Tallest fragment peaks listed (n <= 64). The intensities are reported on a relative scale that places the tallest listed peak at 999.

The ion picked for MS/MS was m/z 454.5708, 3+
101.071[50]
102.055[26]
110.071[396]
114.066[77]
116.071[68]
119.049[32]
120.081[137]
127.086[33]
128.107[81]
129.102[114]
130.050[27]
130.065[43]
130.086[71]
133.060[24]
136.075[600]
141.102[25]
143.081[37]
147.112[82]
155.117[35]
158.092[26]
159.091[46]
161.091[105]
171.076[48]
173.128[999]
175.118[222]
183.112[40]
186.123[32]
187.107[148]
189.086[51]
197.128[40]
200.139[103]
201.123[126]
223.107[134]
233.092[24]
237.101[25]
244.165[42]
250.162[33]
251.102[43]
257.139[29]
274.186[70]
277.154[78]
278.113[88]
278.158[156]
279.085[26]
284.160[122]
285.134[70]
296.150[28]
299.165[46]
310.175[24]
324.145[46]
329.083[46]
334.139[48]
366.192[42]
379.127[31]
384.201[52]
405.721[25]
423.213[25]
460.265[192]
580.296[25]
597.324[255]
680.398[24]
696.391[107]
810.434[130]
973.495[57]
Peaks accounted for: y1 = 175.12, y2 = 274.19, y3 = 460.27, y4 = 597.32, y4(2+) = 299.17, y5 = 696.39, y6 = 810.43, y6(2+) = 405.72, y7 = 973.50, b2 = 201.12, y1-NH3 = 158.09, y4-NH3 = 580.30, b2-H2O = 183.11, b3-H2O = 284.16, a2 = 173.13, TS-CO internal = 161.09, TS-H2O internal = 171.08, TS internal = 189.09, SY-CO internal = 223.11, SY-H2O internal = 233.09, SY internal = 251.10, YN internal = 278.11, HW-CO internal = 296.15, HW internal = 324.15, VHW internal = 423.21, immonium H = 110.07, immonium Y = 136.08, immonium W = 159.09
Likeliest peptide: SLTSYNVHWVR
Confidence: very high, 99%
PTMs: none | Elemental formula: C62H92N18O17 | Share of listed intensity explained: 67% | Backbone bonds with an ion: 8 of 10 | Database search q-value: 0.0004 | Neutral mass: 1360.691 Da | Residues whose order the peaks leave open: S1-L2, T3-S4

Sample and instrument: Source organism: Rattus norvegicus. Scent marks, urine or clitoral gland extracts diluted in 25 mM ammonium bicarbonate, in-solution trypsin digestion; nanoLC C18 (50 cm) 3-40% acetonitrile gradient, Q Exactive or Q Exactive HF, DDA top-10 HCD, label-free quantification. Sample conditions: method: nanoLC-MS/MS, data-dependent acquisition, label-free. Digest: trypsin.